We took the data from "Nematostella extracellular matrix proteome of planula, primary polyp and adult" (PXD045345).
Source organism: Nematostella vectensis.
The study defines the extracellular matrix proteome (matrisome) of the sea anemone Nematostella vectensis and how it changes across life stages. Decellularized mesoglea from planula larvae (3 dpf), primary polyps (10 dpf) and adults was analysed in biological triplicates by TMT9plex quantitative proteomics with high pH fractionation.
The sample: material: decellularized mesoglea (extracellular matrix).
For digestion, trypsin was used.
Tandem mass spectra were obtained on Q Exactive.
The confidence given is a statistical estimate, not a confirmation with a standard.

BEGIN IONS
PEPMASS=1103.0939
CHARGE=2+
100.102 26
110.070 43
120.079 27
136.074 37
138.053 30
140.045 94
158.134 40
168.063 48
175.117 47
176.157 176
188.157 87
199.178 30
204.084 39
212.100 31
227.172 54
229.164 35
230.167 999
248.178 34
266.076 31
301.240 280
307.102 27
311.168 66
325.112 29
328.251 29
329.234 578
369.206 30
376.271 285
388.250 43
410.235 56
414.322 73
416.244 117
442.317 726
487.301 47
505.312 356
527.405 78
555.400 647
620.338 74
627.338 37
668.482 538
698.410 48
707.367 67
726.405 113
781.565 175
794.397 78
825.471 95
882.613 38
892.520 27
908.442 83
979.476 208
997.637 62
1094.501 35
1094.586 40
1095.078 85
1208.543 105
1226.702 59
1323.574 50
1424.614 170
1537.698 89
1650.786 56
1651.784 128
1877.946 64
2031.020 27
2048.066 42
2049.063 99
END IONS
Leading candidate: [TMT6plex]-VLILITDNDANSSDEK[TMT6plex]
Certainty: 99%
Runners-up: -
Elemental formula: C89[13C]8H163N21[15N]2O34
Calculated mass: 2204.1942 Da
Bond coverage: 15 of 15
From protein: VWFA domain-containing protein (NEMVEDRAFT_v1g207953, A7S7E3)
Order not shown by the fragments: none
Fragment assignments:
mz,ion
230.167,intact tag
442.317,b2
555.400,b3
329.234,b1
668.482,b4
505.312,y2
376.271,y1
301.240,a1
979.476,y7
781.565,b5
1424.614,y11
1208.543,y9
1537.698,y12
908.442,y6
527.405,a3
794.397,y5
620.338,y3
414.322,a2
707.367,y4
997.637,b7
1226.702,b9
1650.786,y13
227.172,int. LI
1323.574,y10
487.301,y2-H2O
1094.586,p-NH3^2
882.613,b6
1094.501,y8
199.178,int. LI-CO